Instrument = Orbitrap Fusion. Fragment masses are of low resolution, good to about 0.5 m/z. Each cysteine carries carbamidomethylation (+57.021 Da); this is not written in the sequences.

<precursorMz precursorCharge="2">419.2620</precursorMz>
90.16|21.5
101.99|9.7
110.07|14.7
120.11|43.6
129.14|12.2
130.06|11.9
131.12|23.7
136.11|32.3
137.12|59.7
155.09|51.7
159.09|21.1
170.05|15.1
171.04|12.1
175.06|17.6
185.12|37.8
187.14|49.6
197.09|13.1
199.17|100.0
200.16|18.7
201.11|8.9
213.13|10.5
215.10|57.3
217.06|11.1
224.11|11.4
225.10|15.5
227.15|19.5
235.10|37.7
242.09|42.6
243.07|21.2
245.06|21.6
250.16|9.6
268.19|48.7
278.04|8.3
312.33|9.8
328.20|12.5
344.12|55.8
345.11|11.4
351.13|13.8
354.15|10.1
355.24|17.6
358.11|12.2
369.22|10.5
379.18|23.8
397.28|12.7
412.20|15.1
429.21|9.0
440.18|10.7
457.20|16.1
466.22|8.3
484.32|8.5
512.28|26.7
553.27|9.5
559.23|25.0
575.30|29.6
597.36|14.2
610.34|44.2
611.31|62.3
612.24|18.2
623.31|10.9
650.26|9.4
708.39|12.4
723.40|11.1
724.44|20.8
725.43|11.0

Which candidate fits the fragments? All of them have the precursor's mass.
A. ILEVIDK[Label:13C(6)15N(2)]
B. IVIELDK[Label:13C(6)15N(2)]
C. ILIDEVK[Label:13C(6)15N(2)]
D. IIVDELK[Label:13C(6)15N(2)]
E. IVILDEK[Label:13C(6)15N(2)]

D, i.e. IIVDELK[Label:13C(6)15N(2)]. b and y ions matched to peaks: 5 for A, 4 for B, 4 for C, 7 for D and 4 for E.

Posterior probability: 99%
Assignments:
m/z 137.12: y1-H2O
m/z 155.09: y1
m/z 199.17: a2
m/z 227.15: b2
m/z 250.16: y2-H2O
m/z 268.19: y2
m/z 379.18: y3-H2O
m/z 397.28: y3
m/z 512.28: y4
m/z 611.31: y5
m/z 612.24: y5 isotope
m/z 724.44: y6
m/z 725.43: y6 isotope